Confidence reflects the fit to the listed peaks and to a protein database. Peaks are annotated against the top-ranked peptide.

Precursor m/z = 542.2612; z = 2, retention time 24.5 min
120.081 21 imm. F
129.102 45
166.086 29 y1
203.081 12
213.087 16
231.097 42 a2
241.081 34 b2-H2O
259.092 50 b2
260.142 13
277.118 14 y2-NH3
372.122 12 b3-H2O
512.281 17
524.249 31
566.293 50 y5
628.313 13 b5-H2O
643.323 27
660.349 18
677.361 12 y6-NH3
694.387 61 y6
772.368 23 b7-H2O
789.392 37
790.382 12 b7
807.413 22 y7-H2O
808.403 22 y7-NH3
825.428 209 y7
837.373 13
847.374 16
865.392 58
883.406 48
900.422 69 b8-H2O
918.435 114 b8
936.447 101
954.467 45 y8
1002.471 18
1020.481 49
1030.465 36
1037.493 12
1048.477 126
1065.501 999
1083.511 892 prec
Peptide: EEMKKGSQF - 99%
Modified residues: none
Precursor error: +1.1 ppm
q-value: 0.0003
Precursor neutral mass: 1082.508 Da
Order not fixed by the main ion series: K5-S7

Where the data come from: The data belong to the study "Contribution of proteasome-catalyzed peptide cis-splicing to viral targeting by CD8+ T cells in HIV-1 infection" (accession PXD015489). The material is from Homo sapiens. Cells lysed, HLA-I complexes immunoprecipitated with W6/32, peptides acid-eluted, RP-HPLC fractionated (odd/even pools without beta2-microglobulin), label-free LC-MS/MS on Orbitrap Fusion Lumos with de novo sequencing. Conditions of this sample: strain: C8166; material: T cell line cells; treatment: uninfected; extract: HLA class I-bound peptides (W6/32 immunoprecipitation). The peptides under study were measured in the absence of a protease digestion step. Instrument | Orbitrap Fusion Lumos.